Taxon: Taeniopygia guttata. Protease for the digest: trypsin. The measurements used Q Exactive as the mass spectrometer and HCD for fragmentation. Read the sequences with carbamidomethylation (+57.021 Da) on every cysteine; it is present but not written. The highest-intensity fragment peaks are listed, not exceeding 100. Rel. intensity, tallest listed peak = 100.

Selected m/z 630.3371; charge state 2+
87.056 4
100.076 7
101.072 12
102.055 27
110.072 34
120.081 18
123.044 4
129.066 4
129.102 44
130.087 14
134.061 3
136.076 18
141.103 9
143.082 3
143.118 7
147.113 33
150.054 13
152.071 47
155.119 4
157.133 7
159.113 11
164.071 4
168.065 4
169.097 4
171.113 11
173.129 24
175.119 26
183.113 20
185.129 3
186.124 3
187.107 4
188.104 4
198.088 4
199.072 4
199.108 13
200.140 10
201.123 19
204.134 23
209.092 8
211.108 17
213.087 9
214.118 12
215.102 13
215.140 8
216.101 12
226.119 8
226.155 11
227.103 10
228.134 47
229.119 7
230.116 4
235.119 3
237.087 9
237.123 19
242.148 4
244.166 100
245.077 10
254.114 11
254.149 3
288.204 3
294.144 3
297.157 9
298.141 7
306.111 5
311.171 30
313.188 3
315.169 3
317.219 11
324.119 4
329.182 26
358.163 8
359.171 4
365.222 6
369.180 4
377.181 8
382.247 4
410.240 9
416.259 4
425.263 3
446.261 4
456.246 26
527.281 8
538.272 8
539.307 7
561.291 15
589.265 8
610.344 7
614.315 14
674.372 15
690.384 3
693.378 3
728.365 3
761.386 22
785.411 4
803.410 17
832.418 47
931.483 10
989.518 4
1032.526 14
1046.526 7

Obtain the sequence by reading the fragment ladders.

Precursor neutral mass is 1258.660 Da (m/z 630.3371, charge state 2+).

y ions: C-terminus first, starting mass water plus a proton (19.018):
y1 147.113: +128.095 = K
y2 244.166: +97.053 = P
y4 456.246: +212.080 = a gap (could be D + P, in either order)
y5 527.281: +71.035 = A
y6 614.315: +87.034 = S
y7 761.386: +147.071 = F
y8 832.418: +71.032 = A
y9 931.483: +99.065 = V
y10 1032.526: +101.043 = T
Beyond the last y ion, up to the whole peptide (MH+): 227.14 = a gap (could be A + R, or L/I + N, or Q + V, in either order)

The b ions, taken from the N-terminus, build up from a proton (1.007):
b2 228.134: +227.127 = a gap (could be A + R, or L/I + N, or Q + V, in either order)
b3 329.182: +101.048 = T

Partial sequence: <227.127>TVAFSA<212.080>PK.

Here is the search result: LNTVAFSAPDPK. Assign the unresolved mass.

Gap 227.127 -> LN (227.127)
Gap 212.080 -> PD (212.080)
The peptide's calculated mass is 1258.656 Da.

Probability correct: 99%
Explained peaks: 244.166 = y2 | 832.418 = y8 | 228.134 = b2 | 129.102 = y1-H2O | 147.113 = y1 | 311.171 = b3-H2O | 456.246 = y4 | 329.182 = b3 | 761.386 = y7 | 120.081 = immonium F | 211.108 = b2-NH3 | 614.315 = y6 | 1032.526 = y10 | 130.087 = y1-NH3 | 226.155 = y2-H2O | 931.483 = y9 | 200.140 = a2 | 410.240 = b4-H2O | 377.181 = int. AFSA | 527.281 = y5 | 87.056 = immonium N